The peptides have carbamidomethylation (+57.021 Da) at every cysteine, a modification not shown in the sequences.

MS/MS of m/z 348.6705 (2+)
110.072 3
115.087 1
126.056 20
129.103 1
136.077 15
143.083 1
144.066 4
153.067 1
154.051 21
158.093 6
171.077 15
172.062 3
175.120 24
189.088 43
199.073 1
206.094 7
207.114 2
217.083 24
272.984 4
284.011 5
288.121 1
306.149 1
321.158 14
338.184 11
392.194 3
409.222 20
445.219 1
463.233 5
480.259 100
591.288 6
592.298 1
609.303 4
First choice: SEAAYR 0.99
Mods: none
Chemical formula: C29H45N9O11
Calculated monoisotopic mass: 695.3239 Da
Intensity explained: 75%
Bond coverage: 5 of 5
From protein: Zinc finger and BTB domain-containing protein 39 (ZBTB39, O15060)
Peak annotations:
y1	175.120
y2	338.184
y3	409.222
y4	480.259
y5	609.303
b2	217.083
b3	288.121
y1-NH3	158.093
y2-NH3	321.158
y3-NH3	392.194
y4-NH3	463.233
y5-H2O	591.288
b2-H2O	199.073
a2	189.088
internal-AA-CO	115.087
internal-AA	143.083
imm Y	136.077

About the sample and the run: Species sampled: Homo sapiens. Protease: trypsin. Fragmentation mode: HCD.